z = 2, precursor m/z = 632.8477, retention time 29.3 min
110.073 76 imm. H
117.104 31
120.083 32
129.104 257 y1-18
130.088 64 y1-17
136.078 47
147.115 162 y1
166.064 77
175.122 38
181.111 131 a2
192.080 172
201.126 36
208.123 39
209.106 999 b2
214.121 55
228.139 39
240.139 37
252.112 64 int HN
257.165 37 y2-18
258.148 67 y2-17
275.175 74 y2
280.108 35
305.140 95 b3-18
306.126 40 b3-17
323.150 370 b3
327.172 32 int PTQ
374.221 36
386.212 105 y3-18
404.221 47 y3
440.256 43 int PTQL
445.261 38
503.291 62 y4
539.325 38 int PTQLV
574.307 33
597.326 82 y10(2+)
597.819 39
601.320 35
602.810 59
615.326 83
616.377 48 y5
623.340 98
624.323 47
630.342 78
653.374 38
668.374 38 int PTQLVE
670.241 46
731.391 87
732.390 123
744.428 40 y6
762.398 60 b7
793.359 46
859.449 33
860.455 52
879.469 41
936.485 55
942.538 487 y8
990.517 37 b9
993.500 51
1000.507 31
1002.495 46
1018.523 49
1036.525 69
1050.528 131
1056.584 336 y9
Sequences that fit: {"AHNPTQLVEQK": 0.99}
Modified residues: none
Elemental formula: C54H89N17O18
Monoisotopic mass: 1263.6571 Da
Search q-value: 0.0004
Source protein: Exodeoxyribonuclease 7 large subunit (xseA, A0A2R8A1P5)
Protein positions: 347-357
Precursor neutral mass: 1263.681 Da

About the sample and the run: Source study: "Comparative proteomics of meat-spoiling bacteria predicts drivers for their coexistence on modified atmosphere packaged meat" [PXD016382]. Sample conditions: material: bacterial cells; medium: meat simulation medium; time: exponential growth phase. Digestion of the proteins employed trypsin. Data were collected with HCD fragmentation on Q Exactive HF-X.